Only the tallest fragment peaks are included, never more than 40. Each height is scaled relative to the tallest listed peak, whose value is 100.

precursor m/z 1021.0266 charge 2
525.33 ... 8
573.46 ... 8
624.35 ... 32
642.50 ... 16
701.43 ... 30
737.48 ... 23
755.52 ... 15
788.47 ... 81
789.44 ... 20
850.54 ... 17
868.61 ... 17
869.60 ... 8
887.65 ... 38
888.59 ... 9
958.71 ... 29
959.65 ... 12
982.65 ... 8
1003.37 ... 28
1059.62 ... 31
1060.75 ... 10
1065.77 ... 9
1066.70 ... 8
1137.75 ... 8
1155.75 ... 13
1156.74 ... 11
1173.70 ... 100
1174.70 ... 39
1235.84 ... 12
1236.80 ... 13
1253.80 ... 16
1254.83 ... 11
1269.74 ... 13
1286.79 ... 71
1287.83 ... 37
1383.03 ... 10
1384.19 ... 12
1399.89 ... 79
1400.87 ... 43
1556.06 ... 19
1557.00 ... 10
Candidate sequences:
1) ELGADGVLLNTAVSGADDPVK, probability 0.99
PTMs: none; Molecular formula: C87H145N23O33; Theoretical neutral mass: 2040.0375 Da; Mass error: +0.6 ppm; Matched intensity: 93%; Bond coverage: 10 of 20; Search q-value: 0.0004; Source protein: Thiazole synthase (thiG, O31618); Position in protein: 198-218; Precursor neutral mass: 2040.039 Da; Cleavage: one end was not made by the enzyme; Order not fixed by the main ion series: E1-D5, G6-V7, G15-A16, D17-K21
Assigned peaks: b_6-H2O 525.33, y_5 573.46, b_7-H2O 624.35, b_7 642.50, y_7 701.43, b_8-H2O 737.48, b_8 755.52, y_8 788.47, y_8 M+1 789.44, b_9-H2O 850.54, b_9 868.61, y_9 887.65, y_9 M+1 888.59, y_10 958.71, y_10 M+1 959.65, b_10 982.65, y_11 1059.62, y_11 M+1 1060.75, b_11-H2O 1065.77, b_12-NH3 1137.75, y_12-H2O 1155.75, y_12-H2O M+1 1156.74, y_12 1173.70, y_12 M+1 1174.70, b_13-H2O 1235.84, b_13-NH3 1236.80, b_13 1253.80, b_13 M+1 1254.83, y_13-NH3 1269.74, y_13 1286.79, y_13 M+1 1287.83, y_14 1399.89, y_14 M+1 1400.87, y_16 1556.06, y_16 M+1 1557.00

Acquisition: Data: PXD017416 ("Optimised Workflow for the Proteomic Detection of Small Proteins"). The sample material stems from Bacillus subtilis subsp. subtilis str. 168. Protease for the digest: trypsin. The peptide ions were fragmented by CID. Fragment masses are of low resolution, good to about 0.5 m/z.